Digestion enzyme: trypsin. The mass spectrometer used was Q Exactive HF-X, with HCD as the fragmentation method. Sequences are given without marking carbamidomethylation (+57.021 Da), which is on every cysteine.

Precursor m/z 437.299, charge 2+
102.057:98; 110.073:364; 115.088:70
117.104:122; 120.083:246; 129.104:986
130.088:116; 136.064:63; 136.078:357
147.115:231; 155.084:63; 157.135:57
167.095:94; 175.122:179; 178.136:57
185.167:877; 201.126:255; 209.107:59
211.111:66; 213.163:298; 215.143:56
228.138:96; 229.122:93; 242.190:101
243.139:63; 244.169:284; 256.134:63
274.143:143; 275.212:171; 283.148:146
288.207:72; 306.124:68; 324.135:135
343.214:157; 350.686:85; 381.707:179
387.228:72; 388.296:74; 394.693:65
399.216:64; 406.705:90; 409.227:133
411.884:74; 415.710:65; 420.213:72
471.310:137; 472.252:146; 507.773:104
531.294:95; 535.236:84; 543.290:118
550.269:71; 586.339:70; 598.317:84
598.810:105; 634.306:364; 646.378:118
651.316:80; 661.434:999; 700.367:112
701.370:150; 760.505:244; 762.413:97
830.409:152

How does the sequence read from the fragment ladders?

With m/z 437.299 and charge 2+, the precursor has a neutral mass of 872.583 Da.

y ions: C-terminus first, starting mass water plus a proton (19.018):
y1 147.115: +128.097 = K
y2 275.212: +128.097 = K
y3 388.296: +113.084 = L/I
y? 661.434: +273.138 = residues not identified by this step
y? 760.505: +99.071 = V
From the end of the y ladder to the whole peptide (MH+): 113.09 = L/I

b fragments, read from the N-terminus, starting with one proton (1.007):
b2 213.163: +212.156 = a gap that could be L/I + V
b4 387.228: +174.065 = possibly S + S

The complement of y 388.296 lies 99.07 from b 387.228: V

Combined: LV[174.065]VLKK. These steps give only the mass of each gap. Any L could be I.

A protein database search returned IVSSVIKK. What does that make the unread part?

174.065 Da is SS, whose residues add up to 174.064.
The whole peptide comes to 872.570 Da, against 872.583 measured.

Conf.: confident, 99%
Peak identities:
147.115  y(1) +K
275.212  y(2) +K
388.296  y(3) +I
661.434  y(6) +SSV
760.505  y(7) +V
213.163  b(2) +IV
387.228  b(4) +SS
129.104  y(1)-H2O
130.088  y(1)-NH3
185.167  a(2)
256.134  internal VSS-H2O
274.143  internal VSS